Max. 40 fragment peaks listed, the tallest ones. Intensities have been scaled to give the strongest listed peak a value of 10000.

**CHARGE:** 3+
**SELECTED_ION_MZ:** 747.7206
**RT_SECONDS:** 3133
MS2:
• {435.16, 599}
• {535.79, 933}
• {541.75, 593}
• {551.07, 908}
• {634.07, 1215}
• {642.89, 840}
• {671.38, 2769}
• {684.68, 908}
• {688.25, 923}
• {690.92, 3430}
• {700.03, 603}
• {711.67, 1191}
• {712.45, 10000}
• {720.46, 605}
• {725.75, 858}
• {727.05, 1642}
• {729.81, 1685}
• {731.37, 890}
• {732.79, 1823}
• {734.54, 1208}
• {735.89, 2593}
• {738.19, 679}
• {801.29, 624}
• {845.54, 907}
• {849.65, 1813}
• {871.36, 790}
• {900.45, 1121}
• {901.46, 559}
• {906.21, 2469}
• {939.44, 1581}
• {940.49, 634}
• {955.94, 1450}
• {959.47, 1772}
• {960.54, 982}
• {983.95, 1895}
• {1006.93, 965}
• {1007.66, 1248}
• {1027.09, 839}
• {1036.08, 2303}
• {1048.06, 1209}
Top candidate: AVC[Carbamidomethyl]VLK[Carboxymethyl]GDGPVQGTIHFEQK (30%)
Observed mass: 2240.140 Da
Fragment matches:
| m/z | ion |
|---|---|
| 551.07 | y4 |
| 688.25 | y5 |
| 690.92 | y18^3 |
| 801.29 | y6 |
| 955.94 | y17^2 |
| 959.47 | y8 |
| 960.54 | y8 iso1 |
| 983.95 | b18^2 |
| 1036.08 | y18^2 |
| 1048.06 | b19^2 |

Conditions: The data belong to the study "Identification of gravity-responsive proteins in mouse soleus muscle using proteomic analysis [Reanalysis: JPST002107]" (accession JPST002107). The sample was prepared from Mus musculus. The proteins underwent trypsin digestion. Acquired on LTQ Orbitrap Elite with CID. Fragment m/z values are accurate only to about 0.5.